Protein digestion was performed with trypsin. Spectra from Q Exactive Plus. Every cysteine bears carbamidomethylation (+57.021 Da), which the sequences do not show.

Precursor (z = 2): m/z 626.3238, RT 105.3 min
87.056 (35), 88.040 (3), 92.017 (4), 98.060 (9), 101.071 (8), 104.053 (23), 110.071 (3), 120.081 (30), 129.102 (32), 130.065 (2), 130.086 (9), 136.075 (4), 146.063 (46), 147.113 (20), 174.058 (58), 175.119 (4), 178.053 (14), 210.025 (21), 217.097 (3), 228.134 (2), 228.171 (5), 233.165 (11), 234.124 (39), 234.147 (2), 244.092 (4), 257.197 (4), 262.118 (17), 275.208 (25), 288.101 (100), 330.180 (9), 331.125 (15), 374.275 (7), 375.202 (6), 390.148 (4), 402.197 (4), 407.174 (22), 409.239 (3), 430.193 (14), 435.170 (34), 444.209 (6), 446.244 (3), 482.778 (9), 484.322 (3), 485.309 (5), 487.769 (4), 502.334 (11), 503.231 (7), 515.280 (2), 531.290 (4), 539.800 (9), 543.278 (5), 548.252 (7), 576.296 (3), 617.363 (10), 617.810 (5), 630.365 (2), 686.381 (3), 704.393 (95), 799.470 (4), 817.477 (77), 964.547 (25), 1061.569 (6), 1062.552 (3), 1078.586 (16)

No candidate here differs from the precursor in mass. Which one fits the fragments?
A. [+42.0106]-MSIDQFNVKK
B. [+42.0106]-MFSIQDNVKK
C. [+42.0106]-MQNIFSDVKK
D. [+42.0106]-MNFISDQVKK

D - [+42.0106]-MNFISDQVKK. Number of matched b and y ions: 6 for A, 6 for B, 6 for C and 16 for D.

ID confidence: 99%
Peak annotations:
imm. N 87.056
imm. D 88.040
imm. Q 101.071
imm. M 104.053
imm. F 120.081
y1-H2O+ 129.102
y1-NH3+ 130.086
a1+ 146.063
y1+ 147.113
b1+ 174.058
int. QV 228.134
int. VK 228.171
int. NF-CO 234.124
int. DQ 244.092
y2-H2O+ 257.197
int. NF 262.118
y2+ 275.208
b2+ 288.101
int. SDQ 331.125
y3+ 374.275
int. NFI 375.202
a3+ 407.174
y7++ 409.239
int. SDQV 430.193
b3+ 435.170
int. ISDQ 444.209
y8++ 482.778
y4-H2O+ 484.322
y4-NH3+ 485.309
y4+ 502.334
y9-NH3++ 531.290
y9++ 539.800
b4+ 548.252
y5+ 617.363
prec-NH3++ 617.810
y6-H2O+ 686.381
y6+ 704.393
y7-H2O+ 799.470
y7+ 817.477
y8+ 964.547
y9-NH3+ 1061.569
y9+ 1078.586